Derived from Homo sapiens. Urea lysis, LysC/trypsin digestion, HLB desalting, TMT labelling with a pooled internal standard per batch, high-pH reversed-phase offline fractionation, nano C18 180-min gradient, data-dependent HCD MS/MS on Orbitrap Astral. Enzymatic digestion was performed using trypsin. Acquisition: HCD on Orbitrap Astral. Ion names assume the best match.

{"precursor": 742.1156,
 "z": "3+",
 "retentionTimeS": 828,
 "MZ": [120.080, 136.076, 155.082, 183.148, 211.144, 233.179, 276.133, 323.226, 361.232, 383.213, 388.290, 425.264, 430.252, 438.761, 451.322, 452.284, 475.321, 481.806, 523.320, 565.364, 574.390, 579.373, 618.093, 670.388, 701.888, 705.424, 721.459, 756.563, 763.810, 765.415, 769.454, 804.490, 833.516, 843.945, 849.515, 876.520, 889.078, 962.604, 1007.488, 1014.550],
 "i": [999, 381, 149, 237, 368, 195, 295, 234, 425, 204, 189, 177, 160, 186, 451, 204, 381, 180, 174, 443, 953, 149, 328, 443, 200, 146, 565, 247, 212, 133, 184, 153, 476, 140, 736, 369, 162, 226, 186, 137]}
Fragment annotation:
immonium F 120.080
int. PG 155.082
int. LP-CO 183.148
int. LP 211.144
int. FQ 276.133
y5-NH3^2+ 430.252
y5^2+ 438.761
y1 451.322
b2 475.321
y2 565.364
b3 574.390
y3-NH3 705.424
b4 721.459
b5 849.515
y5 876.520
b6 962.604
Proposed peptide: [+304.2071]-VAVFQLVSSLPGR[+0.9840]NK[+304.2071] 90%
Mods: a TMTpro tag on the N-terminus, citrullination on R13 and a TMTpro tag on K15 | Formula: C89[13C]14H172N22[15N]4O27 | Calculated mass: 2223.3236 Da | Precursor mass error: +0.6 ppm | Matched intensity: 55% | Taxon: Homo sapiens | Order not shown by the fragments: V1-A2, V7-L10, P11-R13